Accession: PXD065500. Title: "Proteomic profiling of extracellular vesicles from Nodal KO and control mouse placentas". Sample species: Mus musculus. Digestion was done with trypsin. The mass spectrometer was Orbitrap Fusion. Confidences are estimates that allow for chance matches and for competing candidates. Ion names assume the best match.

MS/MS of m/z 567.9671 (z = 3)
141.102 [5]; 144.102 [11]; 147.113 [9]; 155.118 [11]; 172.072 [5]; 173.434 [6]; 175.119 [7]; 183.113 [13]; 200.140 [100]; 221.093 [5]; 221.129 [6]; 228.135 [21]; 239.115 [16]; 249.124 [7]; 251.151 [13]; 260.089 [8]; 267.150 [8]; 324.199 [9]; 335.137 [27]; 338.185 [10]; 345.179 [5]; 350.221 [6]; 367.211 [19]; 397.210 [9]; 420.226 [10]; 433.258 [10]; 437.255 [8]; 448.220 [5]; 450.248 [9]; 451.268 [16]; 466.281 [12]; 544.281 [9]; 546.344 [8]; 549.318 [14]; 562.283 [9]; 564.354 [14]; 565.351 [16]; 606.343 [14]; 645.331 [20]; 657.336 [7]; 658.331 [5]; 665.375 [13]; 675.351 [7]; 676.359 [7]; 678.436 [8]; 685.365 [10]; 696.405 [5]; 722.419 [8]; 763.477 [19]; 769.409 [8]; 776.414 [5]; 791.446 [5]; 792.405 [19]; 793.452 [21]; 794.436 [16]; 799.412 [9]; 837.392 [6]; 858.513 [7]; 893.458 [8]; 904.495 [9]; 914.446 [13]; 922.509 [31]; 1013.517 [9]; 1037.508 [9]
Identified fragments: y1 147.113 | y3 397.210 | y4 544.281 | y5 645.331 | y6 792.405 | y7 893.458 | y9 1037.508 | b2 251.151 | b3 350.221 | b4 451.268 | b5 564.354 | b7 722.419 | b4-H2O 433.258 | b5-H2O 546.344 | b6-H2O(2+) 324.199 | b8-H2O 791.446 | b14-H2O(2+) 769.409 | parent-NH3(3+) 562.283
Match: HLVTLTGSTFTFSYK (99%)
Chemical formula: C80H120N18O23; Calculated mass: 1700.8774 Da; Mass error: +1.2 ppm; Intensity explained: 24%; Bond coverage: 12 of 14; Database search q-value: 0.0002; Protein match: 3 beta-hydroxysteroid dehydrogenase/Delta 5-->4-isomerase type 6 (Hsd3b6, O35469); Observed mass: 1700.879 Da; Residues whose order the peaks leave open: H1-L2, S13-Y14